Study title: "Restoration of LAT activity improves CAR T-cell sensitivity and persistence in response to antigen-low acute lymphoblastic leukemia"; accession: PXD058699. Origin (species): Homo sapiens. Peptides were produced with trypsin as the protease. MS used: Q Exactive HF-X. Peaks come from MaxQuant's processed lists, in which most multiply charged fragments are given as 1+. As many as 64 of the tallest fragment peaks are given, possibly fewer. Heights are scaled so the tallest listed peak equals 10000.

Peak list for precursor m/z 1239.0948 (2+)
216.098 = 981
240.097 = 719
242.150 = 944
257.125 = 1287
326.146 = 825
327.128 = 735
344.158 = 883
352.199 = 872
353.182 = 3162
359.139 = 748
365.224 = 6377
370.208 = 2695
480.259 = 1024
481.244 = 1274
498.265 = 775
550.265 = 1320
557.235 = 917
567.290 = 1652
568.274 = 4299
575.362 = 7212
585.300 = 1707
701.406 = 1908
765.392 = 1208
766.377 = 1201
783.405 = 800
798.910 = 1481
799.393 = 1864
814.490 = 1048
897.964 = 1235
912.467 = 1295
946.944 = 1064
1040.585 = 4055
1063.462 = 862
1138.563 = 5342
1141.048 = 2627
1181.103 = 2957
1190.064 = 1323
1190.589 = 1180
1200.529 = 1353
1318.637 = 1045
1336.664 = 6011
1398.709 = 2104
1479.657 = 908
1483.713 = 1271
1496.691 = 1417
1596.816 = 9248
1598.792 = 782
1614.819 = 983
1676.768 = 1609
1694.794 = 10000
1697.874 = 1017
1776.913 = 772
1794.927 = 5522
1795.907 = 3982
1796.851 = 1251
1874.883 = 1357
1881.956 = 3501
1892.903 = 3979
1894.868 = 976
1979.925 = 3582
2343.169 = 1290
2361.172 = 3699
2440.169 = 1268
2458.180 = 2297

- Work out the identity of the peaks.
  y15 1694.794
y15-H3PO4 1596.816
y5 575.362
y3 365.224
y12 1336.664
y17-H3PO4 1794.927
y10 1138.563
b5-NH3 568.274
y10-H3PO4 1040.585
y17 1892.903
y18 1979.925
y18-H3PO4 1881.956
b3-NH3 353.182
b3 370.208
y13-H3PO4 1398.709
y7-H3PO4 701.406
b5 585.300
b5-H2O 567.290
y15-H2O 1676.768
y15-H3PO4++ 798.910
y13 1496.691
y17-H2O 1874.883
y8 912.467
internal-QQ 257.125
b4-NH3 481.244
y17-H3PO4++ 897.964
b7-H2O 765.392
b7-NH3 766.377
y17++ 946.944
y8-H3PO4 814.490
b4-H2O 480.259
y16-H3PO4 1697.874
internal-QS 216.098
b2 242.150
y13-NH3 1479.657
internal-QQS 344.158
b3-H2O 352.199
internal-QQS-H2O 326.146
b7 783.405
b4 498.265
internal-PTC(cam) 359.139

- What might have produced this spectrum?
  QLQQSPTPTC(cam)PTPELGS(ph)PLPSR(+6) (high, 99%)

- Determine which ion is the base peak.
  The signal at m/z 1694.794 is annotated y15: the last 15 residues (PTCPTPELGSPLPSR), charge 1+.

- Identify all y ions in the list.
  y3, y5, y8, y10, y12, y13, y15, y17 and y18.

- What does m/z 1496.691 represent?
  The ion y13 accounts for m/z 1496.691: the last 13 residues (CPTPELGSPLPSR), charge 1+.